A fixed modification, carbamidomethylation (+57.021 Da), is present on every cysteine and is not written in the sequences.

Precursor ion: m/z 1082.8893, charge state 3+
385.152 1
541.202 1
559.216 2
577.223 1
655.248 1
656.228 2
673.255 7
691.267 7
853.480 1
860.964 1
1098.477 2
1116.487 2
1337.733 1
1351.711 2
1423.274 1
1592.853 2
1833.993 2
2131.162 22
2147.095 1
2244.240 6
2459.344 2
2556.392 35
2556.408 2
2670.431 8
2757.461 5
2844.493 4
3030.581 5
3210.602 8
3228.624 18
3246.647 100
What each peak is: 1351.711 [y(11)]; 1592.853 [y(13) +QI]; 860.964 [y(14)++ +Q]; 1833.993 [y(15) +L]; 2131.162 [y(18) +PTV]; 2244.240 [y(19) +L]; 2459.344 [y(21) +TN]; 2556.392 [y(22) +P]; 2670.431 [y(23) +N]; 2757.461 [y(24) +S]; 2844.493 [y(25) +S]; 3030.581 [y(26) +W]; 577.223 [b(5)]; 691.267 [b(6) +N]; 1116.487 [b(10)]; 385.152 [b(3)-H2O]; 559.216 [b(5)-H2O]; 673.255 [b(6)-H2O]; 1098.477 [b(10)-H2O]; 3246.647 [parent]
Leading candidate: ESWSSNPTNLPTVLQQIHLPIVEQSICR (probable)
Elemental formula: C142H228N40O45S
Mass error: -1.3 ppm
Explained intensity: 86%
Cleavages seen: 12 of 27
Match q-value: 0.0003
Protein: Prothrombin (f2, A0A6P6PRM9)
Protein positions: 506-533
Observed mass: 3245.646 Da
Residues the ladder does not order: E1-S2, T8-N9, P11-V13, Q16-I17, H18-R28

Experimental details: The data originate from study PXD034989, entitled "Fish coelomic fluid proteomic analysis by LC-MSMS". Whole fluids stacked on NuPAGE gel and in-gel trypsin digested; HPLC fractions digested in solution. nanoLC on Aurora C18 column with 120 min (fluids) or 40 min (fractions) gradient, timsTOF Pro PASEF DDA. Proteins were subjected to digestion with trypsin. The instrument in this experiment was timsTOF Pro.